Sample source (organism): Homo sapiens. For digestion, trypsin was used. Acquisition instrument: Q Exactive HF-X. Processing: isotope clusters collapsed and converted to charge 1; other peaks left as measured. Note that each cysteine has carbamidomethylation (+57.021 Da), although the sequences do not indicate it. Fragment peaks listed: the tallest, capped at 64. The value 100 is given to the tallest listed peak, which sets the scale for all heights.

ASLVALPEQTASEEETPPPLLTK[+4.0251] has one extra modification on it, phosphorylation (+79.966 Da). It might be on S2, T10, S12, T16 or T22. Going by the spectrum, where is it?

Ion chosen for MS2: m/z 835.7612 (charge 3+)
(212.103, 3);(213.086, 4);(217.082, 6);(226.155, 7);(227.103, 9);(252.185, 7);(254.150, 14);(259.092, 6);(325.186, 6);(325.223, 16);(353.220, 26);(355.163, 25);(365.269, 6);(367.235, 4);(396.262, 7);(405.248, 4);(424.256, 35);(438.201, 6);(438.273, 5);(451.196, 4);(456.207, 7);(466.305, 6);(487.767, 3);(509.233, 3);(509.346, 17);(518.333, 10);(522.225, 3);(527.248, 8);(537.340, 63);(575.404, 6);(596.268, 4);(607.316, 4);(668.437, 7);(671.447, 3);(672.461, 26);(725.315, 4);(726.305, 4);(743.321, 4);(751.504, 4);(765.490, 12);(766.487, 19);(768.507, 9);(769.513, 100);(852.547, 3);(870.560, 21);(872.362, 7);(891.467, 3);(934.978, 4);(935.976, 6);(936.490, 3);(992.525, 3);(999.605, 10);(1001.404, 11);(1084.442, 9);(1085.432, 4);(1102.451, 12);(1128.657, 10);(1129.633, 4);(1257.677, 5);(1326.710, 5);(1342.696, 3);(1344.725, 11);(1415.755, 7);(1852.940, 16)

AS[+79.9663]LVALPEQTASEEETPPPLLTK[+4.0251], with S2 as the site. Take b4 at 451.196, b5 at 522.225 and y17(2+) at 935.976: this evidence fits S2 and not T10. The site that agrees with y17(2+) at 935.976, y12 at 1344.725 and y13 at 1415.755 is S2 and not S12. Take y8 at 870.560, y10 at 1128.657 and y12 at 1344.725: this evidence fits S2 and not T16.

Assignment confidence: 99%
Annotation: 217.082 internal-SE; 227.103 internal-PE; 252.185 y2; 254.150 b3-H3PO4; 259.092 internal-EE; 353.220 b4-H3PO4; 355.163 internal-PEQ; 365.269 y3; 405.248 internal-PPPL; 424.256 b5-H3PO4; 451.196 b4; 456.207 internal-PEQT; 518.333 internal-PPPLL; 522.225 b5; 527.248 internal-PEQTA; 537.340 b6-H3PO4; 575.404 y5; 672.461 y6; 751.504 y7-H2O; 769.513 y7; 852.547 y8-H2O; 870.560 y8; 935.976 y17(2+); 992.525 y18(2+); 999.605 y9; 1128.657 y10; 1257.677 y11; 1326.710 y12-H2O; 1344.725 y12; 1415.755 y13; 1852.940 y17-H2O